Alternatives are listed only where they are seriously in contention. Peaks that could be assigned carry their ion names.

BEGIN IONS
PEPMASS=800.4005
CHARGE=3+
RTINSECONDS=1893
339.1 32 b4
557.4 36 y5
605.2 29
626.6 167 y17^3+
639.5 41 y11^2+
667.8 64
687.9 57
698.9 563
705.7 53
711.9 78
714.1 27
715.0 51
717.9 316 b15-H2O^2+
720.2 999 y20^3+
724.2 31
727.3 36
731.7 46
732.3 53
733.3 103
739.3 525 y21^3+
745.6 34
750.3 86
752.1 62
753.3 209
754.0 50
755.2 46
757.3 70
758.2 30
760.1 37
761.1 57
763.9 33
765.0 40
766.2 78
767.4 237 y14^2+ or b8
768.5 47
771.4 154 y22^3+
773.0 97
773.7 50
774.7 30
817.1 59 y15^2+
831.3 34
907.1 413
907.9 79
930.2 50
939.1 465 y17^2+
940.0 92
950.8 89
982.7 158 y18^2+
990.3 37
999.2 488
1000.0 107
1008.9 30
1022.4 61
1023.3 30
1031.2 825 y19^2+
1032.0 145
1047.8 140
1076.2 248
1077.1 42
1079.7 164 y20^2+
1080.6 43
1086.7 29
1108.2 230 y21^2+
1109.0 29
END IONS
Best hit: SPGPPSPM[+15.9949]VAQGTQTPHRPSTPR
Certainty: fairly confident
Close rivals: n/a
Molecular formula: C101H163N33O33S
Theoretical neutral mass: 2398.1812 Da
Matched intensity: 50%
Bond coverage: 9 of 22
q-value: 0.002
Protein: Protein bassoon (Bsn, O88737)
Residues: 1525-1547
Taxon: Mus musculus
Order not fixed by the main ion series: P7-M8, V9-G12, T13-R18, P19-R23

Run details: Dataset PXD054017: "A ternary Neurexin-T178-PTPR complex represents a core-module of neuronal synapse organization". The study's record names Mus musculus and Rattus norvegicus. Sample details: material: brain membrane fraction; treatment: affinity purification with anti-NXPH1; method: Orbitrap Elite, CID top10. Digestion was done with trypsin. Which fragmentation method? CID. Fragment m/z values are accurate only to about 0.5.